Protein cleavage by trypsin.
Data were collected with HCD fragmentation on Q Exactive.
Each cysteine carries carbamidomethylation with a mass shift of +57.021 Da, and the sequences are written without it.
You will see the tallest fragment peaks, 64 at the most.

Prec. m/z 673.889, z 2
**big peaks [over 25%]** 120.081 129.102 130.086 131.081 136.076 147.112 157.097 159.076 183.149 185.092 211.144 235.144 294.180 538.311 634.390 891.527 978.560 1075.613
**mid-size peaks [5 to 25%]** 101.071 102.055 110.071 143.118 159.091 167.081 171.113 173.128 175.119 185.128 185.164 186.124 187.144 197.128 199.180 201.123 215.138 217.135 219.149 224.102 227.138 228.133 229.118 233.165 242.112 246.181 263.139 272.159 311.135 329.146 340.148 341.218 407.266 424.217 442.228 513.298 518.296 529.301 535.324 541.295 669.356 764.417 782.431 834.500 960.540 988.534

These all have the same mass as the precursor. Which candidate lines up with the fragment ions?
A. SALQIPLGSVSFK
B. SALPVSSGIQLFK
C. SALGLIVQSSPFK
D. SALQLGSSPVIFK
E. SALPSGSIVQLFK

Choice E (SALPSGSIVQLFK). Series b and y, matched ions: 7 for A, 9 for B, 6 for C, 8 for D and 12 for E.

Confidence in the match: almost certain
Peak identities: 101.071 = immonium Q, 120.081 = immonium F, 129.102 = y1-H2O, 130.086 = y1-NH3, 131.081 = a2, 147.112 = y1, 157.097 = int(PS-CO), 159.076 = b2, 167.081 = int(PS-H2O), 173.128 = int(SI-CO), 183.149 = int(LP-CO), 185.092 = int(PS), 185.128 = int(AL), 201.123 = int(SI), 211.144 = int(LP), 224.102 = int(PSG-H2O), 228.133 = int(VQ), 242.112 = int(PSG), 272.159 = b3, 294.180 = y2, 329.146 = int(PSGS), 341.218 = int(IVQ), 407.266 = y3, 442.228 = int(PSGSI), 518.296 = y4-NH3, 529.301 = y10-H2O²⁺, 535.324 = y4, 538.311 = y10²⁺, 541.295 = int(PSGSIV), 634.390 = y5, 834.500 = y7, 891.527 = y8, 960.540 = y9-H2O, 978.560 = y9, 1075.613 = y10